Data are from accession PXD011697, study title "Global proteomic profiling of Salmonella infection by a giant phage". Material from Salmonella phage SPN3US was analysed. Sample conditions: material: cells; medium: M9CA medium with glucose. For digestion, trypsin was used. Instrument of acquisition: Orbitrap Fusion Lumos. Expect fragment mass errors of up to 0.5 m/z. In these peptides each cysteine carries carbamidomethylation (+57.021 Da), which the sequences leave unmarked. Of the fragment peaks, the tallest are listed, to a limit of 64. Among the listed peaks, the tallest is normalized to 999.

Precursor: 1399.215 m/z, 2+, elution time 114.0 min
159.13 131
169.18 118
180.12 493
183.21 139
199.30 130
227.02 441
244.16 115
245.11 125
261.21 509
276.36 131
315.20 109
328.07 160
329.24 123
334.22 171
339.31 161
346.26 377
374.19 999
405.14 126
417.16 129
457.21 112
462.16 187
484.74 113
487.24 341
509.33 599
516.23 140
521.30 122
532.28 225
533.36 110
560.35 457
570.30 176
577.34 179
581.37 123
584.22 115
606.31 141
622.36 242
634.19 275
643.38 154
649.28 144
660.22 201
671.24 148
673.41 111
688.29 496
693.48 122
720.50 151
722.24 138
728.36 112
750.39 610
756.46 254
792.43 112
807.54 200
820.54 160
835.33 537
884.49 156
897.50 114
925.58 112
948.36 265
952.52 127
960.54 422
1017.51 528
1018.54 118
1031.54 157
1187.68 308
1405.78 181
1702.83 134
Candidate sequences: {"LM(ox)PEFWQFPTVSMGLGPIGAIYQAK": "99%"}
Theoretical neutral mass: 2796.4019 Da | Bonds covered: 14 of 24 | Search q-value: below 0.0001 | Measured neutral mass: 2796.415 Da | Order not fixed by the main ion series: L1-M2, P3-E4, W6-Q7, P9-V11, S12-M13, G14-L15, P17-I18, Q23-K25
Labelled peaks:
159.13 131 W immonium
169.18 118 ?
180.12 493 ?
183.21 139 ?
199.30 130 ?
227.02 441 ?
244.16 115 ?
245.11 125 ?
261.21 509 b2
276.36 131 ?
315.20 109 ?
328.07 160 ?
329.24 123 ?
334.22 171 ?
339.31 161 ?
346.26 377 y3
374.19 999 ?
405.14 126 ?
417.16 129 ?
457.21 112 ?
462.16 187 ?
484.74 113 ?
487.24 341 b4
509.33 599 y4
516.23 140 ?
521.30 122 ?
532.28 225 ?
533.36 110 ?
560.35 457 ?
570.30 176 ?
577.34 179 ?
581.37 123 ?
584.22 115 ?
606.31 141 a5
622.36 242 y5
634.19 275 b5
643.38 154 ?
649.28 144 ?
660.22 201 ?
671.24 148 ?
673.41 111 ?
688.29 496 ?
693.48 122 y6
720.50 151 ?
722.24 138 ?
728.36 112 ?
750.39 610 y7
756.46 254 ?
792.43 112 a6
807.54 200 ?
820.54 160 ?
835.33 537 ?
884.49 156 ?
897.50 114 ?
925.58 112 y18++
948.36 265 b7
952.52 127 ?
960.54 422 y9
1017.51 528 y10
1018.54 118 y10 isotope
1031.54 157 ?
1187.68 308 y12
1405.78 181 y14
1702.83 134 y17